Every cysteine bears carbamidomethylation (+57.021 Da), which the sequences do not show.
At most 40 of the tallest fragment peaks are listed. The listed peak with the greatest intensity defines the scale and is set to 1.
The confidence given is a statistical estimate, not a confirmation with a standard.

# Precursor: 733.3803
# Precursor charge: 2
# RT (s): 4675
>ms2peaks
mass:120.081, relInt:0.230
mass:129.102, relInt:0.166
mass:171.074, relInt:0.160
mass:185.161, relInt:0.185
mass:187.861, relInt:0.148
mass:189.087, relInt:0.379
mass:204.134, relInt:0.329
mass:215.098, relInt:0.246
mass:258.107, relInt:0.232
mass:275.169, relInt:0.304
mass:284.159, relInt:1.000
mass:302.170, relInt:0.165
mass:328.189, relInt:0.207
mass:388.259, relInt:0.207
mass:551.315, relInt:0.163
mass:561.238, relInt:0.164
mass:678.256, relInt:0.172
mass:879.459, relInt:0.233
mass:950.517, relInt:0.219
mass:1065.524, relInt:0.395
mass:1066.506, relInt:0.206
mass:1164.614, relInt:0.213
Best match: STIVDAAEQYLAGK
Confidence: 0.99
Mods: none; Theoretical neutral mass: 1464.7460 Da; Error: +0.0 ppm; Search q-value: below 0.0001; Order not fixed by the main ion series: S1-T2, D5-A6, A7-Q9, G13-K14
Annotation:
  284.159 b3-H2O
  1065.524 y10
  189.087 b2
  204.134 y2
  275.169 y3
  879.459 y8
  258.107 EQ internal
  388.259 y4
  328.189 IVD internal
  129.102 y1-H2O
  302.170 b3
  551.315 y5
  171.074 b2-H2O

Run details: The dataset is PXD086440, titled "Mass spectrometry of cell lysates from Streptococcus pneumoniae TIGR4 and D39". The study's record names Streptococcus pneumoniae TIGR4 and Streptococcus pneumoniae D39. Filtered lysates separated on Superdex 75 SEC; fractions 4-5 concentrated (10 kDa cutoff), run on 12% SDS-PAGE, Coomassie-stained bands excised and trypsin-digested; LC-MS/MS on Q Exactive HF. Experimental condition: strain: D39; genotype: wild type; material: cell lysate; extract: size-exclusion fractions 4-5, >10 kDa, SDS-PAGE band. For digestion, trypsin was used. Spectrometer: Q Exactive HF.